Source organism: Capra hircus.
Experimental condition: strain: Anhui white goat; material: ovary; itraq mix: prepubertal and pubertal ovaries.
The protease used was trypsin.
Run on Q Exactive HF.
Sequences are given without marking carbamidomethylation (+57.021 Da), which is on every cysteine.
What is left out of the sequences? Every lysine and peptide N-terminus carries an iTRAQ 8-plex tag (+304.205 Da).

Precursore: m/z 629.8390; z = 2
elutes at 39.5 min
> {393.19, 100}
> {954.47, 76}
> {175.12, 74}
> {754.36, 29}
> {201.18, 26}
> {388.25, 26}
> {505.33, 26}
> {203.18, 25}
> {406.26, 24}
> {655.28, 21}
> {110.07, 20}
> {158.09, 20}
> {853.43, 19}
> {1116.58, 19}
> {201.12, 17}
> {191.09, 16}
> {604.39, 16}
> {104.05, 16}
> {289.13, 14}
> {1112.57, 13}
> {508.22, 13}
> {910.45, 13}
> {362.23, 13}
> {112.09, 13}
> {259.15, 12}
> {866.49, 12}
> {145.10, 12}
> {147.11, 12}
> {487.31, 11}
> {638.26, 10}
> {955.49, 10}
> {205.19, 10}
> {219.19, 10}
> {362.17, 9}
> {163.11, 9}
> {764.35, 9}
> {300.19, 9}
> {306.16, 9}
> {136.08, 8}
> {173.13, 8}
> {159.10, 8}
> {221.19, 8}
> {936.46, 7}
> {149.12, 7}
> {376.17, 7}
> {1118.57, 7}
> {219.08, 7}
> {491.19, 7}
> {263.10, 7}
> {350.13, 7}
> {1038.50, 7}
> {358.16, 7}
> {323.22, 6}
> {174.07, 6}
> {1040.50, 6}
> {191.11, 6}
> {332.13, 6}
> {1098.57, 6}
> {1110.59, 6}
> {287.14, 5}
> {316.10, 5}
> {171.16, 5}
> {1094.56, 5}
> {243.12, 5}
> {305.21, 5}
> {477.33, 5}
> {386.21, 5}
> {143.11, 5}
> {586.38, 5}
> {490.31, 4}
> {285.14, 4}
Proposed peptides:
  TVVFDSMR [almost certain, 99%]
Chemical formula: C48[13C]7H91N14[15N]O16S | Precursor mass error: -4.7 ppm | Share of listed intensity explained: 50% | Backbone bonds with an ion: 7 of 7 | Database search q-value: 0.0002 | Precursor neutral mass: 1257.663 Da | Order not fixed by the main ion series: none
Interpreted peaks: 104.05 [M immonium]; 112.09 [R-17 immonium]; 158.09 [y_1-17]; 175.12 [y_1]; 191.09 [internal-SM-28]; 219.08 [internal-SM]; 263.10 [internal-FD]; 289.13 [y_2-17]; 306.16 [y_2]; 332.13 [internal-FDS-18]; 350.13 [internal-FDS]; 362.17 [internal-VFD]; 376.17 [y_3-17]; 393.19 [y_3]; 406.26 [b_1]; 477.33 [a_2]; 487.31 [b_2-18]; 491.19 [y_4-17]; 505.33 [b_2]; 508.22 [y_4]; 586.38 [b_3-18]; 604.39 [b_3]; 638.26 [y_5-17]; 655.28 [y_5]; 754.36 [y_6]; 853.43 [y_7]; 866.49 [b_5]